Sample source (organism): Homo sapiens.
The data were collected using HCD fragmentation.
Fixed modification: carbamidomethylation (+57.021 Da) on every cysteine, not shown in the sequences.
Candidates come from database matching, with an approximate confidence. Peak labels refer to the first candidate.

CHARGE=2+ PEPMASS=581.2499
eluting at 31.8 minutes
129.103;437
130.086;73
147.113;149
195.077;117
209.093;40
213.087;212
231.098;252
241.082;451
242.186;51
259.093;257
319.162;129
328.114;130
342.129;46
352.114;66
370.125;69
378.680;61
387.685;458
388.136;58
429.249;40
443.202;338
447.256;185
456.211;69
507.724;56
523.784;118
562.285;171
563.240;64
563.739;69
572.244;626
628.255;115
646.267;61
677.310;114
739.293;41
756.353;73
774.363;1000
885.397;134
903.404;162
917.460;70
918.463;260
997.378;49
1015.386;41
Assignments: 129.103 = y1-H2O, 130.086 = y1-NH3, 147.113 = y1, 213.087 = internal-PD, 231.098 = a2, 241.082 = b2-H2O, 259.093 = b2, 319.162 = y3, 328.114 = internal-PDD, 342.129 = internal-EPD, 370.125 = b3-H2O, 378.680 = y7-H2O++, 387.685 = y7++, 388.136 = b3, 429.249 = y4-H2O, 443.202 = y8-H2O++, 447.256 = y4, 456.211 = internal-PDDK, 507.724 = y9-H2O++, 562.285 = y5, 572.244 = precursor-H2O++, 628.255 = internal-PDDKGD, 677.310 = y6, 756.353 = y7-H2O, 774.363 = y7, 885.397 = y8-H2O, 903.404 = y8, 997.378 = b9-H2O, 1015.386 = b9
Possible peptides: {"EEEPDDKGDK": 0.99}
Molecular formula: C46H72N12O23 | Mass error: +1.7 ppm | Species: Homo sapiens